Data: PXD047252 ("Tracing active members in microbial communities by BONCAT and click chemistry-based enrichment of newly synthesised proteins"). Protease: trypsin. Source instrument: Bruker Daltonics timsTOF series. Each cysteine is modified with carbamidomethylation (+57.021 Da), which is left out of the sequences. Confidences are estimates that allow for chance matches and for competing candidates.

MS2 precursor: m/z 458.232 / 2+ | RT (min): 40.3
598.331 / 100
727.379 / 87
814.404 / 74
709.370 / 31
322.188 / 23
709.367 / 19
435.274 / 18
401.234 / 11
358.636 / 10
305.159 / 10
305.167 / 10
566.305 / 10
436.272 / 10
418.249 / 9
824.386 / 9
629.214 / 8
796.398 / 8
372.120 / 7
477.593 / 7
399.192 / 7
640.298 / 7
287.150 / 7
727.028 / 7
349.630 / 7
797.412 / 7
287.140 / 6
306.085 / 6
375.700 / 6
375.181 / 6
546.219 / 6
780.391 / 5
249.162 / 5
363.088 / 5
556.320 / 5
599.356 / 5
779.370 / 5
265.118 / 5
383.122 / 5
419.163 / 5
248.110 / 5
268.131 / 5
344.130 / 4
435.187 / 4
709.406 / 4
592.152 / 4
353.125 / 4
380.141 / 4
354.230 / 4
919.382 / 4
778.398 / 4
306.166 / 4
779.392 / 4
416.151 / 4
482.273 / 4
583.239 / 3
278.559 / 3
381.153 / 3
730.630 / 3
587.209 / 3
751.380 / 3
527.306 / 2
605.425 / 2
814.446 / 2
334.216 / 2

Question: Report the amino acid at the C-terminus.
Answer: R = arginine.

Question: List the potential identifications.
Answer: TSEYLFR
ID confidence: 0.99

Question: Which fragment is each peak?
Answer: 305.16 -> y2-NH3, 322.19 -> y2, 399.19 -> y6-NH3++, 418.25 -> y3-NH3, 435.27 -> y3, 598.33 -> y4, 709.37 -> y5-H2O, 727.38 -> y5, 796.40 -> y6-H2O, 814.40 -> y6

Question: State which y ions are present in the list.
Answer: y2, y3, y4, y5 and y6.

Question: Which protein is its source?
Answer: Beta-galactosidase (lacZ, Q8X685, Escherichia coli), residues 640 to 646.

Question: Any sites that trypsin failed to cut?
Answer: Zero.

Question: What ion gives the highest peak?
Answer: The peak at m/z 598.331 is assigned to y4, which represents the last 4 residues (YLFR), charge 1+.